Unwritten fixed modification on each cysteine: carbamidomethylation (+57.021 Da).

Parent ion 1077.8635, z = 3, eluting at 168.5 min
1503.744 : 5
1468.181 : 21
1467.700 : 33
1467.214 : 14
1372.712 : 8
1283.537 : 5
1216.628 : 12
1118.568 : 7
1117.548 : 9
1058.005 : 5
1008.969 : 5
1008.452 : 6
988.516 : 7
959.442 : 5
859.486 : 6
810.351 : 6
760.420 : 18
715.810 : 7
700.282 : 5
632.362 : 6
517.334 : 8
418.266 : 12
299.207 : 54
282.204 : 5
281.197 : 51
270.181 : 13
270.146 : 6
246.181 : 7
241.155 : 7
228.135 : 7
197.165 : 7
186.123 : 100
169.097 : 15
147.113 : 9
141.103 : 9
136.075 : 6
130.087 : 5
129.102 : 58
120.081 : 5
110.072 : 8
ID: GKIPATEEGDIFGHEFMGVVEEVGADVTAVK - 99%
Mods: none; Precursor error: -3.7 ppm; Explained intensity: 76%; Bond coverage: 15 of 30; Order not shown by the fragments: G1-K2, P4-D10, I11-F16, G18-V19, G24-A25, T28-A29
Fragment assignments: y1 147.113, y2 246.181, y4 418.266, y5 517.334, y6 632.362, y8 760.420, y9 859.486, y10 988.516, y12 1216.628, y14 1372.712, y15 1503.744, y21++ 1117.548, y28++ 1467.214, b2 186.123, b3 299.207, b20++ 1058.005, y1-H2O 129.102, y1-NH3 130.087, b2-NH3 169.097, b3-H2O 281.197, b3-H2O++ 141.103, internal VGA 228.135, internal PAT 270.146, immonium H 110.072, immonium F 120.081

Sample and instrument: The sample was digested using trypsin. MS2 spectra: HCD, acquired on Q Exactive.